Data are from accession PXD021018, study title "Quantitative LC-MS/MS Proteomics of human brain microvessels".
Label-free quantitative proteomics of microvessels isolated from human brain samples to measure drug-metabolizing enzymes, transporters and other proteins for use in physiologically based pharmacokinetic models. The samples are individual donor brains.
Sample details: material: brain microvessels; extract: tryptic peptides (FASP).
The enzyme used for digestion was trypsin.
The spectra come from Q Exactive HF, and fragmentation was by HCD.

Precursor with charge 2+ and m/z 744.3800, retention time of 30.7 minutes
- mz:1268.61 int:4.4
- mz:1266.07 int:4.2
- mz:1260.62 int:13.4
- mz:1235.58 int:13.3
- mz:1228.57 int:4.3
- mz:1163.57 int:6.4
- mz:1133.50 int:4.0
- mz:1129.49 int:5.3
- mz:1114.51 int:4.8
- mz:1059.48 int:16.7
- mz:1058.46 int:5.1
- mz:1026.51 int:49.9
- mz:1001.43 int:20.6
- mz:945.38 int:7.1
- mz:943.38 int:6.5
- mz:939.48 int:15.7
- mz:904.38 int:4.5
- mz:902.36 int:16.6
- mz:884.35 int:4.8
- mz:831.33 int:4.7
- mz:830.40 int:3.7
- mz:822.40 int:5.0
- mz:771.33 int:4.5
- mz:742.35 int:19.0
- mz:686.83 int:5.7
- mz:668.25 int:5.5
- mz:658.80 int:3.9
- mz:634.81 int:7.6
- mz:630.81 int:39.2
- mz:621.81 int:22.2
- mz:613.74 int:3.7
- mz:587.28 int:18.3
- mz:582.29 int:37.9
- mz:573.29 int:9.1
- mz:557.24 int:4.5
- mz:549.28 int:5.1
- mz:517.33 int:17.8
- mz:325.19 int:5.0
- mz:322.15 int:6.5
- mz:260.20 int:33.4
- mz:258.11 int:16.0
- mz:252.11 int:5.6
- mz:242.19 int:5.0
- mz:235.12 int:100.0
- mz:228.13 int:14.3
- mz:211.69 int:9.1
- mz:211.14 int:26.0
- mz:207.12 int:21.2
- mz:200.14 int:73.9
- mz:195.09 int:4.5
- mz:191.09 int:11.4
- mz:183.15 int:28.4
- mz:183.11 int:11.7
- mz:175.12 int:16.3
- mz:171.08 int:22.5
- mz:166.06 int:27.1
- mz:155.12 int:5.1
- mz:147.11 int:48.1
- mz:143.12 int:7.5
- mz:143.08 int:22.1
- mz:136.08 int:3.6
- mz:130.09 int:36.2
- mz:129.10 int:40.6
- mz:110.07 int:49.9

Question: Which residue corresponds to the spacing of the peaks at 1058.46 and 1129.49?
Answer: The interval measures 71.03 and matches alanine (A), residue mass 71.04.

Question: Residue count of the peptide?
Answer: It contains 14 residues.

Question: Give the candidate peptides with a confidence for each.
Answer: NLPHSGYSDSAVLK
P(correct): 99%
Runners-up: n/a

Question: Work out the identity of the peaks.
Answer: H immonium at 110.07, y1-H2O at 129.10, y1-NH3 at 130.09, Y immonium at 136.08, y1 at 147.11, int. LP-CO at 183.15, a2 at 200.14, int. PH-CO at 207.12, int. LP at 211.14, b2 at 228.13, int. PH at 235.12, y2-H2O at 242.19, y2 at 260.20, int. PHS at 322.15, b3 at 325.19, y5 at 517.33, b5 at 549.28, y11-H2O++ at 573.29, y11++ at 582.29, y12-H2O++ at 621.81, y12++ at 630.81, y9 at 939.48, y10 at 1026.51, b10 at 1058.46, b11 at 1129.49, y11 at 1163.57, b12 at 1228.57, y12 at 1260.62